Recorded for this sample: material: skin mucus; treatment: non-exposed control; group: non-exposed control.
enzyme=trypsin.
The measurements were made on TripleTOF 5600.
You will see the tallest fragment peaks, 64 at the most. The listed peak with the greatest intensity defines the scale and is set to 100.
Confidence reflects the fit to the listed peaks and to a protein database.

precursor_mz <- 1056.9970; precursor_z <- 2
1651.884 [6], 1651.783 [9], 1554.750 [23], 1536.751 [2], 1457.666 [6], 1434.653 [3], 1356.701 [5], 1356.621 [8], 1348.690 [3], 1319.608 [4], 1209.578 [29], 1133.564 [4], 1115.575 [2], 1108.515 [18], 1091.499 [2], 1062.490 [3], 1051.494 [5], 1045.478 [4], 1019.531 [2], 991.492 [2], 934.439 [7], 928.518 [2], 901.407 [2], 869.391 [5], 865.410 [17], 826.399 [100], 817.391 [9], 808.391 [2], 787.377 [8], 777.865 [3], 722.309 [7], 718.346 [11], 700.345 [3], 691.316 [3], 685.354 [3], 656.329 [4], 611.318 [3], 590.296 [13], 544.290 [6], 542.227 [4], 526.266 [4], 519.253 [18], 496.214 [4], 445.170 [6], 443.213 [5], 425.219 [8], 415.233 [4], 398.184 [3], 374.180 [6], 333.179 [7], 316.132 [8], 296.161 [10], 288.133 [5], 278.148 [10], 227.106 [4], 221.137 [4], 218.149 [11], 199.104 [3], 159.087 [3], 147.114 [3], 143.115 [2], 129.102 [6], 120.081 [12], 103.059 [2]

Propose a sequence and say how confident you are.
- QGFEPPTFTGWFQAWDAK (prob. 99%)

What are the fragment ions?
F immonium 120.081, y1-H2O 129.102, y1 147.114, y2 218.149, internal-PPT-H2O 278.148, internal-PPT 296.161, b3-NH3 316.132, y3 333.179, b4-NH3 445.170, y4 519.253, b5-NH3 542.227, y5 590.296, y6-H2O 700.345, y6 718.346, y13^2+ 777.865, y14-H2O^2+ 817.391, y14^2+ 826.399, y7 865.410, b10-NH3 1045.478, y8 1051.494, b10 1062.490, y9-NH3 1091.499, y9 1108.515, y10 1209.578, y11 1356.621, y12 1457.666, y13-H2O 1536.751, y13 1554.750, y14 1651.783

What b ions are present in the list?
b10.

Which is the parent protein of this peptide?
Macrophage-capping protein (A0A8C1XWS7), residues 755 to 772; the same sequence is also encoded elsewhere (other genes: 30).

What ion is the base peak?
That's y14^2+ at m/z 826.399, in other words the last 14 residues (PPTFTGWFQAWDAK), charge 2+.

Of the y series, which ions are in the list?
y1, y2, y3, y4, y5, y6, y7, y8, y9, y10, y11, y12, y13 and y14.